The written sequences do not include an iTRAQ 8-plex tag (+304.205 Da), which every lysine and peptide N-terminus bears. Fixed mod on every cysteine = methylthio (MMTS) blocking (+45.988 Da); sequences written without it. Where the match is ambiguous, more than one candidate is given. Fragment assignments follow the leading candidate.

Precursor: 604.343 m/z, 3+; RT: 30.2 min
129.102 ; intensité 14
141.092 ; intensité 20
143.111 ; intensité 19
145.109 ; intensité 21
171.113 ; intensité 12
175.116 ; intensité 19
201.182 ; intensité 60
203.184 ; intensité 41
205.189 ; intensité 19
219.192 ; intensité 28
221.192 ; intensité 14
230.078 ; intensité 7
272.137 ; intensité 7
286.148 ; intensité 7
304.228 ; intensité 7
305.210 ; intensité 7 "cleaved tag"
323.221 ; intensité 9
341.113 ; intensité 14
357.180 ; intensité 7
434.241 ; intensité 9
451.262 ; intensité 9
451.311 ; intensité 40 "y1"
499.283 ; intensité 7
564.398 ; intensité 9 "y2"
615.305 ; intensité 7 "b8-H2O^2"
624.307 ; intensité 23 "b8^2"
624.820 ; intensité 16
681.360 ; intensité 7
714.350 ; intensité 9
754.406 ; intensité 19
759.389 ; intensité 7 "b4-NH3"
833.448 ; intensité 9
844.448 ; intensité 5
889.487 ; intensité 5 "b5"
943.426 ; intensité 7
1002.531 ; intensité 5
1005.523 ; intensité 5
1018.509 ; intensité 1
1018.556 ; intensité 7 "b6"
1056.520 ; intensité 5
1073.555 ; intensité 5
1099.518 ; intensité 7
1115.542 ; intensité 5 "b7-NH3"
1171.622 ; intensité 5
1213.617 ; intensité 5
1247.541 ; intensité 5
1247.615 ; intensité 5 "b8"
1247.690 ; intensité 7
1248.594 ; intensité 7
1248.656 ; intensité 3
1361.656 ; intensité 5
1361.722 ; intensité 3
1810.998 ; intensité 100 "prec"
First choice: EREGLENDLK
Confidence: 90%
Modified residues: only the fixed ones
Chemical formula: C63[13C]14H131N21[15N]2O26
Explained intensity: 31%
Cleavages seen: 4 of 9
Taxon: Homo sapiens
Neutral mass: 1810.007 Da
Residues the ladder does not order: E1-L5, N7-D8

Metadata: Species: Homo sapiens. Recorded for this sample: strain: Calu-3; material: cells. Proteins were digested with trypsin. Run on TripleTOF 5600.